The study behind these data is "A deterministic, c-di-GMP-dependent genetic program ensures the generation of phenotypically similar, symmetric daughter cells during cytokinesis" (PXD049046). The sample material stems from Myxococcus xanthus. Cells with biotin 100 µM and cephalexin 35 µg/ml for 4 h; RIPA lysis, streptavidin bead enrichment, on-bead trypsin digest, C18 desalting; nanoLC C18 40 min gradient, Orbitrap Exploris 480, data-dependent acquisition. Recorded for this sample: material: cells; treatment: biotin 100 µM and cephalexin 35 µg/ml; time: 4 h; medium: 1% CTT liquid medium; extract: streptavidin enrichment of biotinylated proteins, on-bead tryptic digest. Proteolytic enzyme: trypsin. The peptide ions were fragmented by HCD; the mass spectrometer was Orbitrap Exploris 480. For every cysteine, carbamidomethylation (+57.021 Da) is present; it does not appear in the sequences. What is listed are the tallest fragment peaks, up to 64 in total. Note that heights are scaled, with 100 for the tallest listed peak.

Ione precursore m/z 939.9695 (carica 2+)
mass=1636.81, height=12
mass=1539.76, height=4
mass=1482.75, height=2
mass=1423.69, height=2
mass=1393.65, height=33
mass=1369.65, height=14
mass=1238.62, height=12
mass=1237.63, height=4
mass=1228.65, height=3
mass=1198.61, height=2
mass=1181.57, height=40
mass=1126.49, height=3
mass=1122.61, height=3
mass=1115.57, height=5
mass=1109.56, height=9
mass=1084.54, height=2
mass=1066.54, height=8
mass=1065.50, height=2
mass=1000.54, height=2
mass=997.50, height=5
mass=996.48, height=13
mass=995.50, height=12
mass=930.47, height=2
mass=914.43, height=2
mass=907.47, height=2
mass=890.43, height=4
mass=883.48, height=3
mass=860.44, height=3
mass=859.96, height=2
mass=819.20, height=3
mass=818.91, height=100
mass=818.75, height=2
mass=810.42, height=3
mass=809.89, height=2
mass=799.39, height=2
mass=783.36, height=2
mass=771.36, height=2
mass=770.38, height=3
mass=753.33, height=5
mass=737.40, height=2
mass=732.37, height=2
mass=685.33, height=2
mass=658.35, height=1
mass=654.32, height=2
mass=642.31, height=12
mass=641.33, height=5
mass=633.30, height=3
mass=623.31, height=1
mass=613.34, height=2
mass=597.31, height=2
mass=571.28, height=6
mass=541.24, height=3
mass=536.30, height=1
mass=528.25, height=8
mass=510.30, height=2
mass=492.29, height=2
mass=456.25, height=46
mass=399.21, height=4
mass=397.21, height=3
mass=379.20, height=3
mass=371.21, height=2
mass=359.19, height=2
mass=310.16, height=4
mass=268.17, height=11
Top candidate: EIPGLMELK[Biotin]ADPDPK, probability 0.90
Modified residues: biotinylation on K9
Chemical formula: C83H135N19O26S2
Precursor error: -1.2 ppm
Intensity explained: 63%
Bond coverage: 11 of 14
Observed mass: 1877.924 Da
Residues whose order the peaks leave open: E1-I2, D13-K15
Annotated peaks: {"268.17": "int(IPG)", "359.19": "y3", "379.20": "b4-H2O", "397.21": "b4", "399.21": "int(PGLM)", "456.25": "y4", "492.29": "b5-H2O", "510.30": "b5", "528.25": "int(PGLME)", "541.24": "int(K[Biotin]AD)", "571.28": "y5", "597.31": "int(ELK[Biotin])", "613.34": "a6", "641.33": "b6", "642.31": "y6", "685.33": "y10++", "770.38": "b7", "809.89": "b13-NH3++", "818.91": "y13++", "883.48": "b8", "996.48": "y7", "1109.56": "y8", "1237.63": "b9", "1238.62": "y9", "1369.65": "y10", "1423.69": "b11", "1482.75": "y11", "1539.76": "y12", "1636.81": "y13"}